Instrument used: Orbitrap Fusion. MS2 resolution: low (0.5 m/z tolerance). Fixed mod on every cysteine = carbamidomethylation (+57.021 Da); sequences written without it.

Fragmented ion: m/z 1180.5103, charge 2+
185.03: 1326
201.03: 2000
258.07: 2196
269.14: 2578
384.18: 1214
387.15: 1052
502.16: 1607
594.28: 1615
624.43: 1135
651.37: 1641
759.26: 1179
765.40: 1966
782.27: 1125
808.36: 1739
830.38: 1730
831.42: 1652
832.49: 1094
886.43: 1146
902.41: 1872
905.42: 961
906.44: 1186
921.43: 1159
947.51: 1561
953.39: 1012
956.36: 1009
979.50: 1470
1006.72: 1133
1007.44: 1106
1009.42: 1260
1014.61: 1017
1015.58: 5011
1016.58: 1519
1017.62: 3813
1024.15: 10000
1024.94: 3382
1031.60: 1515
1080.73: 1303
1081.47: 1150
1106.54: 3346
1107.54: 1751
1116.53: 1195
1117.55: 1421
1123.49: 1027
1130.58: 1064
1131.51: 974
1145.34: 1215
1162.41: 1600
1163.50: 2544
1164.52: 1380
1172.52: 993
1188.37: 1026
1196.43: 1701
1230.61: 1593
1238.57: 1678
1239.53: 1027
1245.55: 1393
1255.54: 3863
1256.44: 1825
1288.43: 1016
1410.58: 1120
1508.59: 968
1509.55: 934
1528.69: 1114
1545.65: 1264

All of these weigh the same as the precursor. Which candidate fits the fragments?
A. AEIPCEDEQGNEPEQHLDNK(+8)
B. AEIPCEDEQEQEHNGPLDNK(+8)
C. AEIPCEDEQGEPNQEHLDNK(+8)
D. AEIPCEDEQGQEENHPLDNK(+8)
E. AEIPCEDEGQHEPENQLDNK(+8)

Candidate B: AEIPCEDEQEQEHNGPLDNK(+8). Matched b and y ions: 10 for A, 14 for B, 9 for C, 10 for D and 8 for E.

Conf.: confident
Identified fragments: {"y17++": 1024.15, "y2": 269.14, "b2": 201.03, "y7": 765.40, "y8": 902.41, "y6": 651.37, "y5": 594.28, "y9": 1031.60, "y18++": 1080.73, "y13": 1545.65, "y3": 384.18, "y13-NH3": 1528.69, "y11": 1288.43}